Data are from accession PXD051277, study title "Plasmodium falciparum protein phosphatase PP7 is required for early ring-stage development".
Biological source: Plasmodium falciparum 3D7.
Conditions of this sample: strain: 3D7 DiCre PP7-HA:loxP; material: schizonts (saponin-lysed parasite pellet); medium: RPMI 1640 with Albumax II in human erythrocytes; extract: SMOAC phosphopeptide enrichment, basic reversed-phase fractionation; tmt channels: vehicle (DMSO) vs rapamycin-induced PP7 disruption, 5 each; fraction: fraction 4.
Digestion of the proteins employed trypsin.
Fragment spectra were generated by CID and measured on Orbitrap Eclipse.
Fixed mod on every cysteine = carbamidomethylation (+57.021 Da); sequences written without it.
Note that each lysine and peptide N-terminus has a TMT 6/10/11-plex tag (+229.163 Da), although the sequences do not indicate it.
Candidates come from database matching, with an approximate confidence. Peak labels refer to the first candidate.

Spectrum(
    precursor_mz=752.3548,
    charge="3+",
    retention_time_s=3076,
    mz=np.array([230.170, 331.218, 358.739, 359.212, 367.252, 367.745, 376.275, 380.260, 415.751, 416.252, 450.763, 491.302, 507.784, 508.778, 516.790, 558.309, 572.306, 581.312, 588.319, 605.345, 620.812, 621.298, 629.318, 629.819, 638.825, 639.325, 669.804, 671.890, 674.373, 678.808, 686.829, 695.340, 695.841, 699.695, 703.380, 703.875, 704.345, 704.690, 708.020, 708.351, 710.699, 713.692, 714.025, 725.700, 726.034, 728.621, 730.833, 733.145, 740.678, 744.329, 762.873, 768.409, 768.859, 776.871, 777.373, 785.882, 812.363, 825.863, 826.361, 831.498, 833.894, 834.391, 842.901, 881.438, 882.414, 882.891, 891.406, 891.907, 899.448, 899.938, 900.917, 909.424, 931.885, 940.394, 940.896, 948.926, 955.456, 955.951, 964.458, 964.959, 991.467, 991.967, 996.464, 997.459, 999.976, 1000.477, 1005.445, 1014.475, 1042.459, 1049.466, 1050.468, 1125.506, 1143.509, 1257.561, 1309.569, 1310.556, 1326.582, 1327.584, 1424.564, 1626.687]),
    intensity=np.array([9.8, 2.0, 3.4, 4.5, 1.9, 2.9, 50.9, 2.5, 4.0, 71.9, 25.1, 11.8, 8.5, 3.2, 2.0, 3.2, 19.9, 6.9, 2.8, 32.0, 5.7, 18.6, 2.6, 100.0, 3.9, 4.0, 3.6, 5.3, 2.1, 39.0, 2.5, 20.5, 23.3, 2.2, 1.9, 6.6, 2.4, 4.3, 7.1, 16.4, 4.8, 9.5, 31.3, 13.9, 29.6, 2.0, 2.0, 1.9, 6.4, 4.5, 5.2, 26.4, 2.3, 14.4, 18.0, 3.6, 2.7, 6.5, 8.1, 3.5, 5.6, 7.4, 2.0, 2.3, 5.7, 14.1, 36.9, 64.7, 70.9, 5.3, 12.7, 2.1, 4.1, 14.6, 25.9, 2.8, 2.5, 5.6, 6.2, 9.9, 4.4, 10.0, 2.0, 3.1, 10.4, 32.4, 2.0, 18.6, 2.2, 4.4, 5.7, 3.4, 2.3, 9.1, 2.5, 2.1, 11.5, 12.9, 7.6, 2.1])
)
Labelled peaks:
- y1 +K, 376.275
- y2 +D, 491.302
- y3 +N, 605.345
- y4 +Y, 768.409
- y5 +M, 899.448
- y6 +D, 1014.475
- y7 +E, 1143.509
- y8 +N, 1257.561
- y9 +S[Phospho], 1424.564
- y11(2+) +KD, 948.926
- b1 +E, 359.212
- b2(2+) +K, 358.739
- b3 +D, 831.498
- b3(2+), 416.252
- b6(2+) +S[Phospho]NE, 621.298
- b7(2+) +D, 678.808
- b8(2+) +M, 744.329
- b9(2+) +Y, 825.863
- b11(2+) +ND, 940.394
- y3-17, 588.319
- y5-18, 881.438
- y6-18, 996.464
- y7-18, 1125.506
- y9-98, 1326.582
- y11-98(2+), 899.938
- b4-98(2+), 450.763
- b5-98(2+), 507.784
- b6-98(2+), 572.306
- b7-98(2+), 629.819
- b7-18(2+), 669.804
- b8-98(2+), 695.340
- b9-98(2+), 776.871
- b10-98(2+), 833.894
- b11-98(2+), 891.406
- b11-17(2+), 931.885
- a1, 331.218
- cleaved tag, 230.170
- b8-98(2+) isotope, 695.841
- b9-98(2+) isotope, 777.373
- b9(2+) isotope, 826.361
- b10-98(2+) isotope, 834.391
- b11-98(2+) isotope, 891.907
- b11(2+) isotope, 940.896
- y9-98 isotope, 1327.584
Top hit: EKDS[Phospho]NEDMYNDK, probability 99%
Calculated mass: 2254.0433 Da; Precursor error: -0.3 ppm; Share of listed intensity explained: 70%; Cleavages seen: 11 of 11; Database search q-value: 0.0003; Source protein: FHA domain-containing protein, putative (PF3D7_1307800, Q8IEN7); Residues: 80-91